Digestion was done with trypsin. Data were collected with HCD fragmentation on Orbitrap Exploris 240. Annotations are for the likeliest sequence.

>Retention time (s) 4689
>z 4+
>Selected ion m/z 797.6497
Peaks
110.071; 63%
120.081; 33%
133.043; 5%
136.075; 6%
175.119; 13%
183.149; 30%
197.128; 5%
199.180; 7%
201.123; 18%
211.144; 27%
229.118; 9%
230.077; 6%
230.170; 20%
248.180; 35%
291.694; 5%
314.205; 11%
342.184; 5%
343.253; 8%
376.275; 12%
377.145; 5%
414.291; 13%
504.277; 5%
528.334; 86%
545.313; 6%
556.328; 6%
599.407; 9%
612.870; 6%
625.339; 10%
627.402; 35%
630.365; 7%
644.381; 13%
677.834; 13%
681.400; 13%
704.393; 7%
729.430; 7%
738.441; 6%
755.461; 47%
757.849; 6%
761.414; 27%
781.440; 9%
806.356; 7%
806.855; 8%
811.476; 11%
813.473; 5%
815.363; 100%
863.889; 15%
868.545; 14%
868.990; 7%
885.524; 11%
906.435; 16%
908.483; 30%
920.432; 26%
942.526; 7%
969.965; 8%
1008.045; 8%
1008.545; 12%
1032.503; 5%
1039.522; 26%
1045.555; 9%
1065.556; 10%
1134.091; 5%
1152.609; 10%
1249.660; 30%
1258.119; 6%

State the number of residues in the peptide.
26 residues.

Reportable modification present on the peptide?
Yes, report a TMT 6/10/11-plex tag on the N-terminus, carbamidomethylation on C7 and carbamidomethylation on C11.

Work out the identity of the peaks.
- 175.119: y1 +R
- 504.277: y4 +TVE
- 704.393: y6 +SL
- 761.414: y7 +G
- 908.483: y8 +F
- 1039.522: y9 +M
- 1152.609: y10 +L
- 1249.660: y11 +P
- 625.339: y11^2+
- 545.313: b3 +(tmt)-DIS
- 644.381: b4 +V
- 885.524: b6 +LQ
- 1045.555: b7 +C(cam)
- 677.834: b10^2+ +HGD
- 757.849: b11^2+ +C(cam)
- 815.363: b12^2+ +D
- 863.889: b13^2+ +P
- 920.432: b14^2+ +L
- 969.965: b15^2+ +V
- 806.356: b12-H2O^2+
- 806.855: b12-NH3^2+
- 183.149: int PL-CO
- 197.128: int VP
- 201.123: int IS
- 211.144: int PL
- 229.118: int VE
- 314.205: int LTV
- 342.184: int PLM
- 110.071: imm. H
- 120.081: imm. F
- 133.043: imm. C(cam)
- 230.170: intact tag

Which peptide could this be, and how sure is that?
* (tmt)-DISVLQC(cam)HGDC(cam)DPLVPLMFGSLTVER (prob. 98%)

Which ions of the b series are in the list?
b3, b4, b6, b7, b10, b11, b12, b13, b14 and b15.

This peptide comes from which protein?
Acyl-protein thioesterase 1 (Lypla1, P97823), residues 163 to 188.